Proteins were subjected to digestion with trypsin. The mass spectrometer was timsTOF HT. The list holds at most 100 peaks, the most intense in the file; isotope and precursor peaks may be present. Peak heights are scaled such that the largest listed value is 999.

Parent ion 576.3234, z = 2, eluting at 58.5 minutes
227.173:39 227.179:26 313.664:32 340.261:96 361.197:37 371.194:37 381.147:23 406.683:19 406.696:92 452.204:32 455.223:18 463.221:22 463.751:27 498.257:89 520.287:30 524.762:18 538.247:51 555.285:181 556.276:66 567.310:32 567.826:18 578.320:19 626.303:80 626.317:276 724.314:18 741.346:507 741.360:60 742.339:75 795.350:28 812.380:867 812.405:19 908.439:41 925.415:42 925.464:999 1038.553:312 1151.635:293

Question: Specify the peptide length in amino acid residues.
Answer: The peptide is 10 residues long.

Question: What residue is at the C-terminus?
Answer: R (arginine).

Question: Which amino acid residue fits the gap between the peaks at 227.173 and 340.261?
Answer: The gap equals 113.088 and corresponds to leucine or isoleucine (L/I), which has a residue mass of 113.084.

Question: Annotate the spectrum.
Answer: b2 = 227.173; y5²⁺ = 313.664; b3 = 340.261; y2 = 361.197; int(LADA) = 371.194; y7²⁺ = 406.696; int(AGHW) = 452.204; y3 = 498.257; y4-NH3 = 538.247; y4 = 555.285; precursor-H2O²⁺ = 567.310; y5 = 626.317; y6-NH3 = 724.314; y6 = 741.346; y7-NH3 = 795.350; y7 = 812.380; y8-NH3 = 908.439; y8 = 925.464; y9 = 1038.553; precursor = 1151.635

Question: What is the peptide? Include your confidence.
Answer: LLLADAGHWR
How sure: 99%

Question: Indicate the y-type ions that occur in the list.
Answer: y2, y3, y4, y5, y6, y7, y8 and y9.

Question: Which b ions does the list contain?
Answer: b2 and b3.

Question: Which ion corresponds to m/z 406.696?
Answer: m/z 406.696 corresponds to y7²⁺, i.e. the last 7 residues (ADAGHWR), charge 2+.

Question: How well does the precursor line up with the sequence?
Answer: By calculation the m/z is 576.3196, which means an error of +6.5 ppm.